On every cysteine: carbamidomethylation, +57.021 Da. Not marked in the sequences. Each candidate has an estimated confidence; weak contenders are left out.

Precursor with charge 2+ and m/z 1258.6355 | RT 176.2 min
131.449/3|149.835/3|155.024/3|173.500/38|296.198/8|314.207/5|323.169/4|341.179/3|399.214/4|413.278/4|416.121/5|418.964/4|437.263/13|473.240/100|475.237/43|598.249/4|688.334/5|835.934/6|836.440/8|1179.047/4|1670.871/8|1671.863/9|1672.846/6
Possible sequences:
1) LSLVCDSAPGPITMDLTGDLEALK, about even
Neutral mass: 2515.256 Da
Peak annotations:
- 1670.871: y16
- 835.934: y16++
- 314.207: b3
- 413.278: b4
- 688.334: b6
- 296.198: b3-H2O
- 836.440: y16++ 13C
- 1671.863: y16 13C

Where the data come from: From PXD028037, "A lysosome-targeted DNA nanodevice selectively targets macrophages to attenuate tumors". The sample originates from Mus musculus. Proteolytic enzyme: trypsin. Mass spectrometer Orbitrap Fusion Lumos, fragmentation HCD.